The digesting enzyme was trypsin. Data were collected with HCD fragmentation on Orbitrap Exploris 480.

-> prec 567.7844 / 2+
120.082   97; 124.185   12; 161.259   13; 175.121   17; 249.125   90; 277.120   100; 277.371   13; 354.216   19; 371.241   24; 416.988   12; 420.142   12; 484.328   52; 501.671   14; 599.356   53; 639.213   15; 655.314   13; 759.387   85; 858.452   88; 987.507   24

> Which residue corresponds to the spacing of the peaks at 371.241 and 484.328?
The separation is 113.087, consistent with leucine or isoleucine (L/I) at residue mass 113.084.

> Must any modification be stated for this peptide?
Yes. Modification entry: carbamidomethylation on C4.

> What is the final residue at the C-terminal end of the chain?
Arginine, R.

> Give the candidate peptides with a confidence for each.
1. FEVC(cam)DLPVR | 0.99

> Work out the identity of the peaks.
277.12: b2
120.08: imm(F)
249.13: a2
858.45: y7
759.39: y6
599.36: y5
484.33: y4
371.24: y3
987.51: y8
354.22: y3-NH3
175.12: y1

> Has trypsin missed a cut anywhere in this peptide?
Zero missed sites.

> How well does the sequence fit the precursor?
We calculate m/z 567.7842, so the error is +0.3 ppm.

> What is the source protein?
Coatomer subunit beta' (LOC113504086, A0A7E5WNS7), residues 53 to 61.

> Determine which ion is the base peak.
For m/z 277.120, the assignment is b2: the first 2 residues (FE), charge 1+.